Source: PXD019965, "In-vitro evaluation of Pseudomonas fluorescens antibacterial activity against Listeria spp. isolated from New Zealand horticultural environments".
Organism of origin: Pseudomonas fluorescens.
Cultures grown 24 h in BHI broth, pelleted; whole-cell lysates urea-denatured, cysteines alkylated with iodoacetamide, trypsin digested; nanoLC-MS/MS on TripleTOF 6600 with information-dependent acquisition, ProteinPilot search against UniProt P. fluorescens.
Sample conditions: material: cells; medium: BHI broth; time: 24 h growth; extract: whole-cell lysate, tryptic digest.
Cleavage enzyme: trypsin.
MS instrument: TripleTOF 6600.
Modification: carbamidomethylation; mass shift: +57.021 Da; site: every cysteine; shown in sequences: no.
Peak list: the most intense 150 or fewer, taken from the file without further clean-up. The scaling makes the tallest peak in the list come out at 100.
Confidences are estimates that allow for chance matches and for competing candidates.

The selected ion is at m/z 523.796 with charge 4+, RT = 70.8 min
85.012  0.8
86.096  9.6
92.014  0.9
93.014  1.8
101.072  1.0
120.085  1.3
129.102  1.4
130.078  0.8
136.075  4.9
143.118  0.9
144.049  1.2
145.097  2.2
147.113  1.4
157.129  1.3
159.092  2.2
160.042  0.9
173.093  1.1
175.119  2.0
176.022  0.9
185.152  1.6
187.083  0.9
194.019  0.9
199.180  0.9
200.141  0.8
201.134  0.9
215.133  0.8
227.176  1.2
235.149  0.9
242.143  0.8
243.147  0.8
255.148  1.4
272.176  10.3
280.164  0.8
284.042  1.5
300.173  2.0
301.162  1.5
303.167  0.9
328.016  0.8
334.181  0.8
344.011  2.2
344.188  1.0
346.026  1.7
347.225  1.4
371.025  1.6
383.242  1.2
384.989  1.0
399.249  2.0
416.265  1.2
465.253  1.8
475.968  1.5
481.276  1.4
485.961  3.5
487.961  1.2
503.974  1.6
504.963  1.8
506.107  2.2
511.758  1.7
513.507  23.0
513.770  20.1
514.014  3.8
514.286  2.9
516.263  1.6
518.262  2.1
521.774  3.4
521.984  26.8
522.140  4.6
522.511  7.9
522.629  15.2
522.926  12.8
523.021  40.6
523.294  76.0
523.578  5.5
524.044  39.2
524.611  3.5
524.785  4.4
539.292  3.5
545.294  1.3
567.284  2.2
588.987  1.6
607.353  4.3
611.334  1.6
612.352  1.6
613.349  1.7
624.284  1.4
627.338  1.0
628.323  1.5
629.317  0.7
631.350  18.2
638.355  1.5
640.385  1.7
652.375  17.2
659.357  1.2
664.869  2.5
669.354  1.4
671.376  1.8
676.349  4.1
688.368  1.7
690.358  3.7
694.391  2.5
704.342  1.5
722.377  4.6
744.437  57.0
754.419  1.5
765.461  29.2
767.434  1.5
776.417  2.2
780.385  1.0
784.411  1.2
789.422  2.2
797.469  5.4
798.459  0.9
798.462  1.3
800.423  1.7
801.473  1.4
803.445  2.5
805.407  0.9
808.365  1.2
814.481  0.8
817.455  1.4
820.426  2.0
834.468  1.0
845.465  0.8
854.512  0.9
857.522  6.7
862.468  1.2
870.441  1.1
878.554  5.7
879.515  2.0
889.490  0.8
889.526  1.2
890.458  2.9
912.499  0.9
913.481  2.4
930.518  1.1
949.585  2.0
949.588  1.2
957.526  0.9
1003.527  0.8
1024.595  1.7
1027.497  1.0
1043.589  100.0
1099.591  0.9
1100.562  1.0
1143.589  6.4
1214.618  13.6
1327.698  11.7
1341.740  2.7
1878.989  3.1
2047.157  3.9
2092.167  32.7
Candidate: AVRPDLLLAVDQEGGRVQR (90%)
Monoisotopic mass: 2091.1549 Da | Intensity explained: 18% | Bond coverage: 7 of 18 | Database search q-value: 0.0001 | Measured neutral mass: 2091.155 Da
Peak identities:
L/I immonium	86.096
Q immonium	101.072
a2	143.118
y1	175.119
b7^2	383.242
y8^2	465.253
b5	539.292
b6	652.375
b7	765.461
y7-NH3	784.411
b8	878.554
b9	949.585
y9-NH3	1027.497
y10	1143.589
y11	1214.618
y12	1327.698
precursor	2092.167